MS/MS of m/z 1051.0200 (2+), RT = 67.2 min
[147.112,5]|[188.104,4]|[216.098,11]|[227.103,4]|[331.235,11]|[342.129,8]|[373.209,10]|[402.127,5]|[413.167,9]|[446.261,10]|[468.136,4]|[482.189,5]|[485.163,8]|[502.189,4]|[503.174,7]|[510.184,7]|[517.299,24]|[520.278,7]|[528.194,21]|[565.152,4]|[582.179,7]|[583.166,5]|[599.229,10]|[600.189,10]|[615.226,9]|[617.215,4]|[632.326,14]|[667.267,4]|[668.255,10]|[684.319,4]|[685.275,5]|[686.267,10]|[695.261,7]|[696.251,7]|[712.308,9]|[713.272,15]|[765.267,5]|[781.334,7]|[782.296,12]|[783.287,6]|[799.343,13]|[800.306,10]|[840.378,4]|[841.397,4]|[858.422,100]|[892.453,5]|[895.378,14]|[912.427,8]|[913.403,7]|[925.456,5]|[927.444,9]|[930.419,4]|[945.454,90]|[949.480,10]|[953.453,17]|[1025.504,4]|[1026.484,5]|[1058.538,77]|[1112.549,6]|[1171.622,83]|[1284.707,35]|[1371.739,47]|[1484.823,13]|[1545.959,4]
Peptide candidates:
1. NTGNDDLSIILSPEDADALK, probability 0.99
PTMs: none; Monoisotopic mass: 2100.0223 Da; Precursor mass error: +1.5 ppm; Matched intensity: 72%; Backbone bonds with an ion: 14 of 19; Source protein: V-type ATP synthase subunit E (atpE, A0A0B7GQ60); Protein positions: 118-137; Measured neutral mass: 2100.025 Da
Labelled peaks: y8 at 858.422, y9 at 945.454, y11 at 1171.622, y10 at 1058.538, y13 at 1371.739, y12 at 1284.707, y5 at 517.299, int. PEDAD at 528.194, b7-NH3 at 713.272, y6 at 632.326, y14 at 1484.823, b2 at 216.098, y3 at 331.235, int. PEDADA at 599.229, b6-NH3 at 600.189, b8-NH3 at 800.306, y4 at 446.261, int. PEDA at 413.167, y9-H2O at 927.444, b5-NH3 at 485.163, int. PED at 342.129, b10-NH3 at 1026.484, y1 at 147.112, int. GNDD at 402.127, int. PE at 227.103, a2 at 188.104, b9 at 930.419, b5 at 502.189, b6 at 617.215, y8-NH3 at 841.397

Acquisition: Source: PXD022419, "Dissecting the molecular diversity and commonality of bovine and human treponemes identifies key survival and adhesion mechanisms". Experimental condition: organism: Treponema phagedenis; material: cell pellet. enzyme=trypsin. What were the spectra measured on? Q Exactive.